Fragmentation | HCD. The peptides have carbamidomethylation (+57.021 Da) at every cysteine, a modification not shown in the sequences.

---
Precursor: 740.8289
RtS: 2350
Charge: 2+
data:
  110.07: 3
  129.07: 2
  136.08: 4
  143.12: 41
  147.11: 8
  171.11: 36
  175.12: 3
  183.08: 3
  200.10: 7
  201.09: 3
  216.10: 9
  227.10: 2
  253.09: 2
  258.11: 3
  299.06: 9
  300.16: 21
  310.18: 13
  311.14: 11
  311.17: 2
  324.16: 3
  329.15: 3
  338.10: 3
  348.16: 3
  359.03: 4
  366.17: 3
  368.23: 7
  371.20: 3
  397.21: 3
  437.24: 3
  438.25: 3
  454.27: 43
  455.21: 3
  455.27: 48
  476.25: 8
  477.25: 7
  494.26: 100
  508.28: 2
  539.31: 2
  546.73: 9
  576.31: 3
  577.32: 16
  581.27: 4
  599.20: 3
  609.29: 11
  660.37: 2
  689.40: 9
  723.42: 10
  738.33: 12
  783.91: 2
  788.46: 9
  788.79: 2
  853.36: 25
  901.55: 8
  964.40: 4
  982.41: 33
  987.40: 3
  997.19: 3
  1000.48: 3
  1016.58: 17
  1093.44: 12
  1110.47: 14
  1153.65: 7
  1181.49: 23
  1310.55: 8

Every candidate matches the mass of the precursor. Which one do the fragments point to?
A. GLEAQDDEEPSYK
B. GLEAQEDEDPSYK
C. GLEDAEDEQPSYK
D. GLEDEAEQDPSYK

B, i.e. GLEAQEDEDPSYK. Matching the b and y ions to the spectrum gives 12 for A, 15 for B, 9 for C and 10 for D.

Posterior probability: 0.99
Identified fragments: 136.08 is immonium Y, 143.12 is a2, 147.11 is y1, 171.11 is b2, 183.08 is EA-H2O internal, 200.10 is AQ internal, 201.09 is EA internal, 258.11 is QE internal, 300.16 is b3, 310.18 is y2, 311.14 is EAQ-H2O internal, 329.15 is EAQ internal, 348.16 is PSY internal, 371.20 is b4, 397.21 is y3, 476.25 is y4-H2O, 494.26 is y4, 546.73 is y9-H2O^2, 609.29 is y5, 738.33 is y6, 853.36 is y7, 964.40 is y8-H2O, 982.41 is y8, 987.40 is b9, 1093.44 is y9-NH3, 1110.47 is y9, 1181.49 is y10, 1310.55 is y11